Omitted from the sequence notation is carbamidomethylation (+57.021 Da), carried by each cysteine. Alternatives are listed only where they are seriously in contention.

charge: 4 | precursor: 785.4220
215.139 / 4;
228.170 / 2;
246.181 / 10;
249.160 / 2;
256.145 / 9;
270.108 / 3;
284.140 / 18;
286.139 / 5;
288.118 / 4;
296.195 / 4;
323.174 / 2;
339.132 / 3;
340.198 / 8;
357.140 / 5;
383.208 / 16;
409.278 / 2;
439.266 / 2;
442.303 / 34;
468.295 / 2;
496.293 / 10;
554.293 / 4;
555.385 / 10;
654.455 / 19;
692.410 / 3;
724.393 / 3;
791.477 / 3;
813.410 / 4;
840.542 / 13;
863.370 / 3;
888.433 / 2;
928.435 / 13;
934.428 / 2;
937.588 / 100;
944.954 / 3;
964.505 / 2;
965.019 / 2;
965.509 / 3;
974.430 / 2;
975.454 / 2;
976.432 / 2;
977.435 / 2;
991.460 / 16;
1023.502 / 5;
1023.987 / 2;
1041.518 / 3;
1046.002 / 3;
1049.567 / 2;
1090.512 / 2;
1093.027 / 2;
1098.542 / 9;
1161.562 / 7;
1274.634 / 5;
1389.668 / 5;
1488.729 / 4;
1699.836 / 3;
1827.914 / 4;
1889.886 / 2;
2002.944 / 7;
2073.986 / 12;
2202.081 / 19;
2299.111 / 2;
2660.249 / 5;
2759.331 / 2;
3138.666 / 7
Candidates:
  ADTSPNKVDLGIGAYRDDNAKPWVLPVVK (prob. 0.99)
Modified residues: none; Residues whose order the peaks leave open: A1-T3, S4-V8, I12-D18, P26-V27, V28-K29
Peak assignments: 246.181 y2 | 442.303 y4 | 555.385 y5 | 654.455 y6 | 840.542 y7 | 937.588 y8 | 1049.567 y19^2 | 288.118 b3 | 813.410 b8 | 928.435 b9 | 1041.518 b10 | 1098.542 b11 | 944.954 b18^2 | 2002.944 b19 | 2073.986 b20 | 2202.081 b21 | 2299.111 b22 | 228.170 y2-H2O | 270.108 b3-H2O | 357.140 b4-H2O | 1023.502 b10-H2O | 1093.027 b21-NH3^2 | 3138.666 parent | 256.145 internal PW-CO | 284.140 internal PW | 286.139 internal TSP | 296.195 internal PVV | 340.198 internal PNK | 383.208 internal PWV | 409.278 internal VLPV | 439.266 internal PNKV | 496.293 internal PWVL | 554.293 internal PNKVD | 692.410 internal PWVLPV

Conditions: Sample origin: Verticillium dahliae JR2. Sample details: strain: JR2; material: mycelium; medium: potato dextrose medium; time: 5 days growth; extract: GFP-Trap pull-down eluate. Proteolytic enzyme: trypsin. Instrument = Q Exactive HF. The software merged each recognised isotope cluster into one peak at charge 1.